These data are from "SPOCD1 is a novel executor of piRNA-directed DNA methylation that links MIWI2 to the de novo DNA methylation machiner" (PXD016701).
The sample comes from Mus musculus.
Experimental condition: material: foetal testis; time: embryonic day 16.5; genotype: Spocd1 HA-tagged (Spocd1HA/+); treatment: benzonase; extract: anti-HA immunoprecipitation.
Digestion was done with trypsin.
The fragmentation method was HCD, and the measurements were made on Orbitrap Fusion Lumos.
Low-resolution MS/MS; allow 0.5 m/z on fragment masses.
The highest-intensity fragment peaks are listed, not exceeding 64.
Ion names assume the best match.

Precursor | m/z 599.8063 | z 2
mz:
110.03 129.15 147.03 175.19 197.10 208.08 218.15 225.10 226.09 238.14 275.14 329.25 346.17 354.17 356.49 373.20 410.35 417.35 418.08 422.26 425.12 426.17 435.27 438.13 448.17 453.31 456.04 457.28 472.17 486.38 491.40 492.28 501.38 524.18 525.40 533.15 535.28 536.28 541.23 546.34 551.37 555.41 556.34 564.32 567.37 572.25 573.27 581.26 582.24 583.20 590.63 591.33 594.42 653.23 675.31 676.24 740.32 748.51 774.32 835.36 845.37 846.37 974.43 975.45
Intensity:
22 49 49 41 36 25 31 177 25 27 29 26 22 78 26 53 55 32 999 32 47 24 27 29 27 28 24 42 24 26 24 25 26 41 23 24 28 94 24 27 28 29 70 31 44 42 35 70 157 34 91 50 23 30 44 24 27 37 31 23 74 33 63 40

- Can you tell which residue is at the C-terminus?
  The residue is lysine (K).

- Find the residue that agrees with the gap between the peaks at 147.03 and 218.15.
  The separation is 71.12, consistent with alanine (A) at residue mass 71.04.

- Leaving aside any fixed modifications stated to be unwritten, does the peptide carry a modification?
  Nope.

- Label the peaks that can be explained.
  418.08 b8-H2O 2+; 225.10 b2; 590.63 p-H2O 2+; 354.17 b3; 845.37 y8; 974.43 y9; 147.03 y1; 425.12 b4; 675.31 y6; 524.18 b5; 975.45 y9 M+1; 197.10 a2; 846.37 y8 M+1; 218.15 y2; 774.32 y7; 653.23 b6; 546.34 y5; 740.32 b7; 676.24 y6 M+1; 835.36 b8-H2O; 110.03 imm(H); 346.17 y3

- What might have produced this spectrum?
  SHEAVESLQAK 99%